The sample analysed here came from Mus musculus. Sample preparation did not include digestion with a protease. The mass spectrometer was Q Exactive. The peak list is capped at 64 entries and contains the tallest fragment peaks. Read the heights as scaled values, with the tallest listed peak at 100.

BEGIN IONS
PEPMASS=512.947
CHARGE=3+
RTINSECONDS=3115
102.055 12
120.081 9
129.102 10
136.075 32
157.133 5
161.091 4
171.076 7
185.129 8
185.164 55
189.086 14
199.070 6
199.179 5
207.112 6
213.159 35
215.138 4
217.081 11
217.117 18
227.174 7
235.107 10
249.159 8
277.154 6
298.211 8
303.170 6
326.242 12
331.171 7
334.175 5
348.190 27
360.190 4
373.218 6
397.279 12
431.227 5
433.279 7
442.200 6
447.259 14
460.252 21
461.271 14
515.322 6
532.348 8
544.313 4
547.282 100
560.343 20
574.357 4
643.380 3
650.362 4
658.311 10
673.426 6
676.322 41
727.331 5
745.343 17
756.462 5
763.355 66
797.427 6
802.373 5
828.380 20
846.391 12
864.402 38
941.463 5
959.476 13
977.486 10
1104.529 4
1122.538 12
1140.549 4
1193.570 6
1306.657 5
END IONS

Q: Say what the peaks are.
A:
y_1-H2O: 102.055
Imm-Y: 136.075
internal-LA-CO: 157.133
internal-TS-CO: 161.091
internal-TS-H2O: 171.076
internal-LA: 185.129
a_2: 185.164
internal-TS: 189.086
internal-SE-H2O: 199.070
internal-LL-CO: 199.179
internal-AY-CO: 207.112
b_2: 213.159
internal-LT: 215.138
internal-SE: 217.081
y_2: 217.117
internal-LL: 227.174
internal-AY: 235.107
internal-YL-CO: 249.159
internal-YL: 277.154
internal-LLA: 298.211
b_3: 326.242
internal-SSR: 331.171
internal-LAY: 348.190
y_3: 373.218
b_4: 397.279
y_4: 460.252
internal-LLAY: 461.271
a_5: 532.348
y_5: 547.282
b_5: 560.343
y_6-H2O: 658.311
b_6: 673.426
y_6: 676.322
y_7-H2O: 745.343
b_7-H2O: 756.462
y_7: 763.355
y_8-H2O: 846.391
y_8: 864.402
y_9-H2O: 959.476
y_9: 977.486
y_10-H2O: 1122.538
y_10: 1140.549
y_11-H2O: 1193.570
y_12-H2O: 1306.657

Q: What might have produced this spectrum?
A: VLLAYLTSESSRPT
Match probability: 0.99

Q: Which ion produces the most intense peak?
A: Peak at m/z 547.282, assigned y_5: the last 5 residues (SSRPT), charge 1+.

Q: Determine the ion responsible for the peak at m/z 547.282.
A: The ion at m/z 547.282 is y_5, corresponding to the last 5 residues (SSRPT), charge 1+.